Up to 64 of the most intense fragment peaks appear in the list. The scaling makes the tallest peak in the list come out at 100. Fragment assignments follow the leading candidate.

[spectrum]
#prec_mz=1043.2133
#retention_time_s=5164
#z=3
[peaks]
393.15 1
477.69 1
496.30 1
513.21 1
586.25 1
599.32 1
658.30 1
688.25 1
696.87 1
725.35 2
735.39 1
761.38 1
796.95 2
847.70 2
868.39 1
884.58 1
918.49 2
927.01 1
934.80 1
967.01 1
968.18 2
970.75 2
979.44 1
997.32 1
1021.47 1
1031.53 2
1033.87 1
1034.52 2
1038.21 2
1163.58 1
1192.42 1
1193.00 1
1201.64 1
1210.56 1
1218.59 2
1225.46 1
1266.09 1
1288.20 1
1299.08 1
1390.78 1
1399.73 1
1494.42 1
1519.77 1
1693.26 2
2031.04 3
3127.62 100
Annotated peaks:
918.49 y7
1519.77 y13
2031.04 y18
3127.62 precursor
Proposed peptide: NIVLDDGKEILLGDLGTTVQDPYQHFVK (uncertain)
Precursor neutral mass: 3126.618 Da

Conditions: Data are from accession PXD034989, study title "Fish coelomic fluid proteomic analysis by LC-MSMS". Peptides were produced with trypsin as the protease. Mass spectrometer used: timsTOF Pro.